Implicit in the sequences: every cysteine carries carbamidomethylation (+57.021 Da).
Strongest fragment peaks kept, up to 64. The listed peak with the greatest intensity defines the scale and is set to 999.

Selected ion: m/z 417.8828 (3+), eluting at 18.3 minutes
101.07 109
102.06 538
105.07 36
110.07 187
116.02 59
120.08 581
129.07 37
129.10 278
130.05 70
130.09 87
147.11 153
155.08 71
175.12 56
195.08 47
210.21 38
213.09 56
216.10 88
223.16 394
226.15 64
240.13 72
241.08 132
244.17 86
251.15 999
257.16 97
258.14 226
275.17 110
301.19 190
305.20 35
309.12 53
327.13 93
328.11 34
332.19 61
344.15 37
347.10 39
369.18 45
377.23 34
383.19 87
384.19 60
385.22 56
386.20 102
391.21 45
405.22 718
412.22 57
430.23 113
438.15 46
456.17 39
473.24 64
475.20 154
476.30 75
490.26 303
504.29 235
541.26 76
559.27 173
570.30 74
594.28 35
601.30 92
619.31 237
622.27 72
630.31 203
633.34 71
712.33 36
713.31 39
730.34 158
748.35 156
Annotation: y1 +K 147.11 | y2 +Q 275.17 | y4 +SQ 490.26 | y5 +E 619.31 | y6 +E 748.35 | b2 +HL 251.15 | b4 +PG 405.22 | b5 +V 504.29 | b6 +E 633.34 | y1-H2O 129.10 | y1-NH3 130.09 | y2-H2O 257.16 | y2-NH3 258.14 | y3-H2O 385.22 | y3-NH3 386.20 | y5-H2O 601.30 | y6-H2O 730.34 | a2 223.16 | a4 377.23 | a5 476.30 | internal PG 155.08 | internal SQ 216.10 | internal SQQ 344.15 | internal PGVE 383.19 | imm Q 101.07 | imm E 102.06 | imm H 110.07
Likeliest peptide: HLPGVEESQQK
Posterior probability: 99%
Modified residues: none; Calculated mass: 1250.6255 Da; Precursor error: +0.8 ppm; Cleavages seen: 7 of 10; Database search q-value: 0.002; Order not fixed by the main ion series: H1-L2, P3-G4, S8-Q9

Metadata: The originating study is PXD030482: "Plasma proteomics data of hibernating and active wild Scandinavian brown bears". The sample under study is from Ursus arctos arctos. Recorded for this sample: material: blood plasma (EDTA); extract: 50K MWCO filter permeate. The proteins underwent trypsin digestion. Instrument: Q Exactive HF, HCD.